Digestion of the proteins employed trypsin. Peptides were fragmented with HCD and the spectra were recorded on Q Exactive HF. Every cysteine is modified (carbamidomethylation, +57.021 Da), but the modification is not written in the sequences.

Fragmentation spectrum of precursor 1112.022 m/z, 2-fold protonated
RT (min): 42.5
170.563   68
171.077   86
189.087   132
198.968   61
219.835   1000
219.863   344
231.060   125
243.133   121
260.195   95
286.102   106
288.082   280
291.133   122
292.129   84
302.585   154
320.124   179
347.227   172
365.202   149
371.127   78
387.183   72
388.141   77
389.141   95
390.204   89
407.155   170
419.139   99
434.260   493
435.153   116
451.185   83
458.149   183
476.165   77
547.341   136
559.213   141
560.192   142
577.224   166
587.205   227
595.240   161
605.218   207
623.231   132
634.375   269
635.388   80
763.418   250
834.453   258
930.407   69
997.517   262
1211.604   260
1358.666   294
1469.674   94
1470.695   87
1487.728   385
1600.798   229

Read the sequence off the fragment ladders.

Precursor at m/z 1112.022 and 2+, hence neutral mass 2222.029 Da.

From the C-terminus, the y series, with water plus one proton (19.018) as its origin:
y2 260.195: +241.177 = possibly K + L/I
y3 347.227: +87.032 = S
y4 434.260: +87.033 = S
y5 547.341: +113.081 = L/I
y6 634.375: +87.034 = S
y7 763.418: +129.043 = E
y8 834.453: +71.035 = A
y9 997.517: +163.064 = Y
y11 1211.604: +214.087 = possibly D + V
y12 1358.666: +147.062 = F
y13 1487.728: +129.062 = E
y14 1600.798: +113.070 = L/I
Going from the last y ion to the whole peptide (MH+): 622.24 = an unread stretch

b series, read from the N-terminus, beginning at a proton (1.007):
b2 189.087: +188.080 = possibly G + M, or S + T
b4 419.139: +230.052 = a mass that would fit D + D
b5 476.165: +57.026 = G
b6 623.231: +147.066 = F

What the steps support is {188.080}{230.052}GFLEF{214.087}YAESLSS{241.177}; they leave the rest open. L is written for L/I.

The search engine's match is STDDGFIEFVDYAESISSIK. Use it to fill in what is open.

ST accounts for the 188.080 gap (calc. 188.080).
DD accounts for the 230.052 gap (calc. 230.054).
VD accounts for the 214.087 gap (calc. 214.095).
IK accounts for the 241.177 gap (calc. 241.179).
Its calculated mass is 2222.027 Da, and the precursor gives 2222.029.

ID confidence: 99%
Assigned peaks: b2-H2O at 171.077, b2 at 189.087, DD internal at 231.060, IE internal at 243.133, y2 at 260.195, b3-H2O at 286.102, DDG internal at 288.082, DGF internal at 320.124, y3 at 347.227, FIE internal at 390.204, b4 at 419.139, y4 at 434.260, DDGF internal at 435.153, b5-H2O at 458.149, b5 at 476.165, y5 at 547.341, b6-H2O at 605.218, b6 at 623.231, y6 at 634.375, y7 at 763.418, y8 at 834.453, y9 at 997.517, y11 at 1211.604, y12 at 1358.666, y13-NH3 at 1470.695, y13 at 1487.728, y14 at 1600.798